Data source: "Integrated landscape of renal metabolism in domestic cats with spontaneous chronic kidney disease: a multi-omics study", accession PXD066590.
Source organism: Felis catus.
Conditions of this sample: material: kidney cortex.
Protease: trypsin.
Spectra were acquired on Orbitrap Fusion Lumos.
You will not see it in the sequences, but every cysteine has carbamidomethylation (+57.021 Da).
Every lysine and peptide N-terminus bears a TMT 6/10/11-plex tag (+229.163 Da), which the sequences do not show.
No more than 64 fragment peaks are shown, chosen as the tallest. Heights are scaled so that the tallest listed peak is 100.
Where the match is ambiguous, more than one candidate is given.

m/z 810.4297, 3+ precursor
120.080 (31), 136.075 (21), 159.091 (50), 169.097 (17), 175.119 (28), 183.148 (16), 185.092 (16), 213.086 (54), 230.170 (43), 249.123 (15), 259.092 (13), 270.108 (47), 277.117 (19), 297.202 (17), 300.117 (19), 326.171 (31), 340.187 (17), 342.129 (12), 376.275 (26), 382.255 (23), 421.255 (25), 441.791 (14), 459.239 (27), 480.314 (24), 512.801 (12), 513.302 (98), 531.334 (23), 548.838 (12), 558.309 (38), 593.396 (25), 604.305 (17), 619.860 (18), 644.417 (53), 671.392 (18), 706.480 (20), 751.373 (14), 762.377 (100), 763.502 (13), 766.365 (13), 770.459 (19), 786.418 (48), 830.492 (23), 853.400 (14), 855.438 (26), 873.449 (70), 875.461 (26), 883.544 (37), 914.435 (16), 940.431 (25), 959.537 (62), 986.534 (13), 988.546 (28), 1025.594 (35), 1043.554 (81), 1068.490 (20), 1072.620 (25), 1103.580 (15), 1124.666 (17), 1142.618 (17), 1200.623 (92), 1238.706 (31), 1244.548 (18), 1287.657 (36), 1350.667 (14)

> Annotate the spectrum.
y1 175.119
y3 421.255
y6 762.377
y7 875.461
y8 988.546
y9 1103.580
y10 1200.623
y11 1287.657
b2 459.239
b3 558.309
b4 671.392
b5 786.418
b6 873.449
b7 986.534
b8 1043.554
b9 1142.618
b6-H2O 855.438
internal SPD 300.117
internal PDL 326.171
internal LPE 340.187
internal PED 342.129
Imm-F 120.080
whole tag 230.170

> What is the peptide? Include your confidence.
NDVLDSLGVSPDLLPEDFVR, confident

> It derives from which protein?
SUMO-activating enzyme subunit 1 (SAE1, A0ABI8AEC6), residues 274 to 293.

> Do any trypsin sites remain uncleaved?
It has none.